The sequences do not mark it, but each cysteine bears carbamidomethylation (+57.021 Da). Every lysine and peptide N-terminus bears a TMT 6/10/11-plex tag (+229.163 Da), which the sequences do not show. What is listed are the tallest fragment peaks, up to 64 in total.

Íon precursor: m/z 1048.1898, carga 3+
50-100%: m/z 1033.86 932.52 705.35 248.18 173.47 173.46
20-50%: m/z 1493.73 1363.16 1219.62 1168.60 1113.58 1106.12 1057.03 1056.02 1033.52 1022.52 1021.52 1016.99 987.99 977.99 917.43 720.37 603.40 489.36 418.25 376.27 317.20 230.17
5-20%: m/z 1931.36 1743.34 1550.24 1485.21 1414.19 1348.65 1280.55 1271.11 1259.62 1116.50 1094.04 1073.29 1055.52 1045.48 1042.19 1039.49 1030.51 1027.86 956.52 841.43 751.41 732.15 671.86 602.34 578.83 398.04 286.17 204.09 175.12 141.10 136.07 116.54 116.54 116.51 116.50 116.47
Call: STPSPGLSPDRDLETTASAIPDVQESSR
Confidence: confident, 99%
Mods: only the fixed ones
Molecular formula: C128[13C]4H217N36[15N]O51
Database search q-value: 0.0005
Protein: cystathionine gamma-synthase (CTHT_0048260, G0SAY7)
Species: Chaetomium thermophilum
Residues whose order the peaks leave open: P3-S4, P5-S8, P9-D10, R11-D12, L13-E14, P21-D22, V23-S27
Interpreted peaks:
  175.12 y1 +R
  705.35 y6
  917.43 y8 +PD
  1030.51 y9 +I
  1259.62 y12 +ASA
  987.99 y18^2+
  1094.04 y20^2+ +PD
  1271.11 y24^2+
  1363.16 y26^2+ +PS
  317.20 b1 +S
  418.25 b2 +T
  602.34 b4 +PS
  956.52 b8
  1168.60 b10 +PD
  720.37 b12^2+ +RD
  841.43 b14^2+ +LE
  977.99 b17^2+ +TTA
  1021.52 b18^2+ +S
  1057.03 b19^2+ +A
  1113.58 b20^2+ +I
  1219.62 b22^2+ +PD
  1042.19 prec-18^3+
  230.17 whole tag

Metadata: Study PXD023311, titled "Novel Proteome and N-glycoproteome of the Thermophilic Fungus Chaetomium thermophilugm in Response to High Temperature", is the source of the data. organism=Thermochaetoides thermophila. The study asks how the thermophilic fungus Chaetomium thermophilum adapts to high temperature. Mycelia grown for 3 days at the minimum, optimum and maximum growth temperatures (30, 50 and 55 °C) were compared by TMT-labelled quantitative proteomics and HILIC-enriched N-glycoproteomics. Recorded for this sample: strain: CGMCC 3.17990; material: mycelium; medium: CCM medium; time: 3 days growth; temperature: 30, 50 and 55 °C mixed in one TMT set; fraction: 7. The digesting enzyme was trypsin. Fragmentation was carried out by HCD, with Q Exactive Plus as the instrument.